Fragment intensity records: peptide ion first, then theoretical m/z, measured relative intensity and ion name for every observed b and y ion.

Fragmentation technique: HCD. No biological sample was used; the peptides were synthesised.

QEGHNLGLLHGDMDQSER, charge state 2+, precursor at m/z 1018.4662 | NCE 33
[175.119,36%] y(1)
[304.162,4%] y(2)
[391.194,8%] y(3)
[452.189,11%] b(4)
[519.252,71%] y(4)
[566.232,9%] b(5)
[634.279,13%] y(5)
[679.312,6%] y(12)++
[679.316,6%] b(6)
[736.337,6%] b(7)
[765.320,37%] y(6)
[792.875,10%] y(14)++
[849.421,9%] b(8)
[880.346,8%] y(7)
[889.916,9%] y(16)++
[937.368,73%] y(8)
[962.505,9%] b(9)
[1074.427,100%] y(9)
[1187.511,57%] y(10)
[1300.595,14%] y(11)
[1357.616,76%] y(12)
[1470.701,28%] y(13)
[1584.744,23%] y(14)

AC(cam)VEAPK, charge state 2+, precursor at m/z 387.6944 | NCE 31
[147.113,43%] y(1)
[222.626,1%] y(4)++
[232.075,47%] b(2)
[244.166,72%] y(2)
[272.160,13%] y(5)++
[315.203,33%] y(3)
[331.143,4%] b(3)
[352.176,33%] y(6)++
[444.245,35%] y(4)
[460.186,8%] b(4)
[531.223,1%] b(5)
[543.314,100%] y(5)
[703.344,29%] y(6)

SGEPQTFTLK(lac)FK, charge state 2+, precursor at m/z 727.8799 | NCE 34
[145.061,16%] b(2)
[147.113,25%] y(1)
[274.103,10%] b(3)
[294.181,26%] y(2)
[494.297,34%] y(3)
[499.215,3%] b(5)
[542.805,2%] y(8)++
[591.332,61%] y(9)++
[607.381,20%] y(4)
[708.429,35%] y(5)
[855.497,38%] y(6)
[956.545,100%] y(7)
[1084.604,27%] y(8)
[1181.656,43%] y(9)

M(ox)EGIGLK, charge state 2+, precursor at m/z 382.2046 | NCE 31
[147.113,100%] y(1)
[215.655,1%] y(4)++
[244.166,2%] y(5)++
[260.197,14%] y(2)
[277.085,21%] b(2)
[308.687,1%] y(6)++
[317.218,98%] y(3)
[334.107,12%] b(3)
[430.302,20%] y(4)
[447.191,3%] b(4)
[487.324,97%] y(5)
[504.212,3%] b(5)
[616.366,37%] y(6)
[617.296,3%] b(6)

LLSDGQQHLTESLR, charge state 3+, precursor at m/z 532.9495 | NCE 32
[175.119,23%] y(1)
[227.175,33%] b(2)
[288.203,4%] y(2)
[314.207,6%] b(3)
[375.235,9%] y(3)
[428.238,7%] y(7)++
[440.220,2%] b(8)++
[492.267,2%] y(8)++
[496.762,1%] b(9)++
[504.278,6%] y(4)
[547.285,1%] b(10)++
[584.807,12%] y(10)++
[605.325,20%] y(5)
[642.321,10%] y(11)++
[685.837,100%] y(12)++
[718.409,19%] y(6)
[742.373,32%] b(7)
[742.379,32%] y(13)++
[855.468,29%] y(7)
[983.527,8%] y(8)
[992.516,1%] b(9)

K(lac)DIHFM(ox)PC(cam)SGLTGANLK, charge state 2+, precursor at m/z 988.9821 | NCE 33
[147.113,60%] y(1)
[260.197,38%] y(2)
[316.150,40%] b(2)
[374.240,32%] y(3)
[429.234,37%] b(3)
[445.277,14%] y(4)
[502.298,40%] y(5)
[566.293,81%] b(4)
[603.346,39%] y(6)
[713.362,74%] b(5)
[716.430,6%] y(7)
[766.847,16%] b(13)++
[773.452,22%] y(8)
[860.397,58%] b(6)
[860.484,14%] y(9)
[957.450,100%] b(7)
[1532.687,11%] b(13)

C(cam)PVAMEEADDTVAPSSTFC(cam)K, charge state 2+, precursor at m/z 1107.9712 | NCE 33
[147.113,4%] y(1)
[258.091,17%] b(2)
[307.143,26%] y(2)
[357.159,100%] b(3)
[428.196,41%] b(4)
[454.212,15%] y(3)
[555.260,13%] y(4)
[559.237,10%] b(5)
[642.292,12%] y(5)
[688.279,6%] b(6)
[729.324,7%] y(6)
[817.322,6%] b(7)
[826.376,97%] y(7)
[888.359,6%] b(8)
[897.413,45%] y(8)
[996.482,5%] y(9)
[1097.530,8%] y(10)
[1212.557,8%] y(11)
[1327.583,6%] y(12)
[1398.621,9%] y(13)
[1527.663,3%] y(14)
[1656.706,5%] y(15)

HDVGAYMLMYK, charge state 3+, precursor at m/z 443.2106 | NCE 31
[127.050,2%] b(2)++
[147.113,71%] y(1)
[205.095,3%] b(4)++
[253.093,29%] b(2)
[277.654,1%] y(4)++
[310.176,88%] y(2)
[322.145,3%] b(6)++
[343.174,10%] y(5)++
[352.162,18%] b(3)
[409.183,38%] b(4)
[441.217,55%] y(3)
[480.220,100%] b(5)
[554.301,75%] y(4)
[643.283,74%] b(6)
[685.341,48%] y(5)
[774.324,20%] b(7)
[848.404,6%] y(6)

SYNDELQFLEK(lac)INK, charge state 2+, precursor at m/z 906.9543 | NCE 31
[147.113,28%] y(1)
[251.103,65%] b(2)
[261.156,100%] y(2)
[365.146,20%] b(3)
[374.240,46%] y(3)
[480.173,34%] b(4)
[546.308,2%] y(8)++
[574.356,63%] y(4)
[602.850,1%] y(9)++
[609.215,23%] b(5)
[667.372,6%] y(10)++
[703.398,68%] y(5)
[722.299,11%] b(6)
[816.483,66%] y(6)
[833.902,1%] b(13)++
[850.358,4%] b(7)
[963.551,82%] y(7)
[997.426,6%] b(8)
[1091.609,48%] y(8)
[1110.510,4%] b(9)
[1204.694,38%] y(9)
[1239.553,2%] b(10)
[1333.736,16%] y(10)
[1439.669,1%] b(11)
[1448.763,11%] y(11)
[1562.806,9%] y(12)

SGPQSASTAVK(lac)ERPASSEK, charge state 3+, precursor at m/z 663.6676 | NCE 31
[145.061,5%] b(2)
[147.113,27%] y(1)
[242.114,13%] b(3)
[261.132,2%] y(5)++
[276.155,8%] y(2)
[363.187,5%] y(3)
[370.172,12%] b(4)
[387.709,1%] y(7)++
[450.219,4%] y(4)
[452.230,3%] y(8)++
[457.204,3%] b(5)
[528.241,4%] b(6)
[543.775,1%] b(11)++
[552.288,8%] y(9)++
[601.822,2%] y(10)++
[608.296,1%] b(12)++
[615.273,1%] b(7)
[618.309,14%] y(6)
[637.341,16%] y(11)++
[686.347,1%] b(13)++
[687.865,14%] y(12)++
[716.321,1%] b(8)
[731.381,38%] y(13)++
[766.899,41%] y(14)++
[770.392,1%] b(15)++
[774.410,6%] y(7)
[787.358,1%] b(9)
[810.415,100%] y(15)++
[857.424,7%] b(17)++
[874.445,23%] y(16)++
[886.427,1%] b(10)
[903.453,8%] y(8)
[922.971,2%] y(17)++
[951.482,1%] y(18)++
[1086.543,1%] b(11)
[1103.569,10%] y(9)
[1202.638,5%] y(10)
[1273.675,1%] y(11)
[1374.722,1%] y(12)
[1461.754,1%] y(13)
[1619.823,1%] y(15)

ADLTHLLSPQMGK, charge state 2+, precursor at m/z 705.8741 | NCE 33
[147.113,43%] y(1)
[187.071,11%] b(2)
[204.134,79%] y(2)
[300.155,16%] b(3)
[335.175,67%] y(3)
[401.203,12%] b(4)
[463.233,9%] y(4)
[505.776,53%] y(9)++
[538.262,48%] b(5)
[556.300,19%] y(10)++
[560.286,100%] y(5)
[612.842,8%] y(11)++
[647.318,85%] y(6)
[651.346,71%] b(6)
[670.356,8%] y(12)++
[760.402,100%] y(7)
[764.430,43%] b(7)
[851.462,56%] b(8)
[873.486,73%] y(8)
[948.515,7%] b(9)
[1010.545,44%] y(9)
[1076.573,31%] b(10)
[1111.593,16%] y(10)
[1207.614,11%] b(11)
[1264.635,8%] b(12)

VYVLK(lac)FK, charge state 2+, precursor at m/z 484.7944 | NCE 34
[147.113,10%] y(1)
[263.139,58%] b(2)
[294.181,42%] y(2)
[362.207,5%] b(3)
[494.297,59%] y(3)
[607.381,64%] y(4)
[706.450,100%] y(5)
[869.513,35%] y(6)

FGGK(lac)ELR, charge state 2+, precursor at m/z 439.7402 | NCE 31
[175.119,14%] y(1)
[205.097,23%] b(2)
[262.119,3%] b(3)
[288.203,15%] y(2)
[296.142,1%] b(5)++
[309.184,4%] y(4)++
[337.695,5%] y(5)++
[366.206,6%] y(6)++
[417.246,18%] y(3)
[462.235,2%] b(4)
[591.277,1%] b(5)
[617.362,8%] y(4)
[674.383,42%] y(5)
[704.361,1%] b(6)
[731.405,100%] y(6)

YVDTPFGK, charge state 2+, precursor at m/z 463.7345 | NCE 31
[147.113,52%] y(1)
[204.134,21%] y(2)
[263.139,10%] b(2)
[351.203,34%] y(3)
[378.166,7%] b(3)
[448.255,68%] y(4)
[479.214,1%] b(4)
[549.303,37%] y(5)
[576.266,1%] b(5)
[664.330,100%] y(6)
[763.398,20%] y(7)